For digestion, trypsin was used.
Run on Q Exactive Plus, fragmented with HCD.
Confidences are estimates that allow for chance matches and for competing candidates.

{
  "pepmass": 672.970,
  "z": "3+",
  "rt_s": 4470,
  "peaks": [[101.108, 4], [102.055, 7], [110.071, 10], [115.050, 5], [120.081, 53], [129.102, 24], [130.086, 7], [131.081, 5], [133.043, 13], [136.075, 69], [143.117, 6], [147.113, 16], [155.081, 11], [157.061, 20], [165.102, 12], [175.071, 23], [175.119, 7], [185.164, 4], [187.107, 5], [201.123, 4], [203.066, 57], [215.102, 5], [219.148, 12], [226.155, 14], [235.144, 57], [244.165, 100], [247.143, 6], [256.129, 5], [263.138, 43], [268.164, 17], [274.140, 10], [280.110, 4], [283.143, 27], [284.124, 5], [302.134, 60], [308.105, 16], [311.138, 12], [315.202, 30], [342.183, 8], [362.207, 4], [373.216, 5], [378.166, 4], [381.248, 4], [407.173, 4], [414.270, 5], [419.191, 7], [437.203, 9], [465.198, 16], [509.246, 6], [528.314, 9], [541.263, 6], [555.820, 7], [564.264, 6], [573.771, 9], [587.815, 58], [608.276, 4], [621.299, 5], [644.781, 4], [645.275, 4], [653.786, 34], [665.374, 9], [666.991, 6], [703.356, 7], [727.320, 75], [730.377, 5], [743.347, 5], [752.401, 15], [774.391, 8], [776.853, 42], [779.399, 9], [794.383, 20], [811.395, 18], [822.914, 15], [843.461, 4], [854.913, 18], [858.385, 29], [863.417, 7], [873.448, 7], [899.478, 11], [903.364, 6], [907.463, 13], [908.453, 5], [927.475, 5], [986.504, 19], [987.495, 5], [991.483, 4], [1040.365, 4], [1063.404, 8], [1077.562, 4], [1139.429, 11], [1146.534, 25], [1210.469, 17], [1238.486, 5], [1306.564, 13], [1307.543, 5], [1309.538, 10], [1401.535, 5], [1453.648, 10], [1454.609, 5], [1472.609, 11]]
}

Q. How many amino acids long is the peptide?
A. 17 residues.

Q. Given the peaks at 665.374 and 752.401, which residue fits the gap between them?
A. The gap amounts to 87.027; the matching residue is serine (S) at residue mass 87.032.

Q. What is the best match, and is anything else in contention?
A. SDVYVFC[Carbamidomethyl]C[Carbamidomethyl]SFSHNVAPK
Posterior probability: 99%

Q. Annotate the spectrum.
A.
147.113: y1
244.165: y2
315.202: y3
414.270: y4
528.314: y5
665.374: y6
752.401: y7
899.478: y8
986.504: y9
1146.534: y10
573.771: y10++
1306.564: y11
653.786: y11++
727.320: y12++
776.853: y13++
858.385: y14++
203.066: b2
302.134: b3
465.198: b4
564.264: b5
129.102: y1-H2O
130.086: y1-NH3
226.155: y2-H2O
644.781: y11-H2O++
645.275: y11-NH3++
284.124: b3-H2O
175.071: a2
274.140: a3
437.203: a4
187.107: internal DV-CO
215.102: internal DV
219.148: internal VF-CO
235.144: internal VY-CO
247.143: internal VF
263.138: internal VY
268.164: internal VAP
280.110: internal FC[Carbamidomethyl]-CO
308.105: internal FC[Carbamidomethyl]
362.207: internal VYV
378.166: internal DVY
407.173: internal VFC[Carbamidomethyl]
101.108: immonium K
110.071: immonium H
120.081: immonium F
133.043: immonium C(cam)
136.075: immonium Y

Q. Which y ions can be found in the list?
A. y1, y2, y3, y4, y5, y6, y7, y8, y9, y10, y11, y12, y13 and y14.

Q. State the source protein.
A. Guanosine nucleotide diphosphate dissociation inhibitor (AXG93_4620s1770, A0A176VYM0), residues 331 to 347.